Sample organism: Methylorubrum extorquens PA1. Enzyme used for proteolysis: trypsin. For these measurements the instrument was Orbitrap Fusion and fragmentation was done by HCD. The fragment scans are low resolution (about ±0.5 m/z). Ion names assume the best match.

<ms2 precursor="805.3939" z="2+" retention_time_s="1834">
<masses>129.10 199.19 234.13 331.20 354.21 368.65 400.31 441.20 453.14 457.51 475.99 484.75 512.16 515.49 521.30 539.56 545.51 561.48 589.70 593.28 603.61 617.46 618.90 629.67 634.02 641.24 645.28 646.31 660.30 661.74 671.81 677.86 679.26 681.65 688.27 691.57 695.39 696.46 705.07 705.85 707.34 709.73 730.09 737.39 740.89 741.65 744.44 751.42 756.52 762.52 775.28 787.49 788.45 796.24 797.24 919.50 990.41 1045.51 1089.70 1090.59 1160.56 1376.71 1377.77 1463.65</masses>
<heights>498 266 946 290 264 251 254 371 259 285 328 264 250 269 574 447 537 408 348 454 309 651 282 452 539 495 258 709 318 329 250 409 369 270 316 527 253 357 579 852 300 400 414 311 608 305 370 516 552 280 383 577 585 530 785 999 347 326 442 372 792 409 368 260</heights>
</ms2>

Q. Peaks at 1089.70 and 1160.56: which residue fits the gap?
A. For a gap of 70.86, the match is alanine (A), with residue mass 71.04.

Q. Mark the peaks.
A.
234.13 → y2
521.30 → y5
691.57 → y7
400.31 → b3
646.31 → b5
919.50 → b8
990.41 → b9
1089.70 → b10
1160.56 → b11
1376.71 → b13
1463.65 → b14
129.10 → a1
796.24 → prec-H2O²⁺
1090.59 → b10 isotope
1377.77 → b13 isotope

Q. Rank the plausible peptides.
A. RDQFVASDAVASESK
Confidence in the match: firm, 99%
Next best: none

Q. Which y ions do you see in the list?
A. y2, y5 and y7.

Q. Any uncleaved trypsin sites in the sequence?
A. The enzyme failed to cut after R1, giving a count of 1.

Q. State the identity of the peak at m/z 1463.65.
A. That peak, m/z 1463.65, is b14: the first 14 residues (RDQFVASDAVASES), charge 1+.

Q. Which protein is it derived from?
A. DUF3313 domain-containing protein (KEC54_18850, A0A1P8QRK5), residues 41 to 55.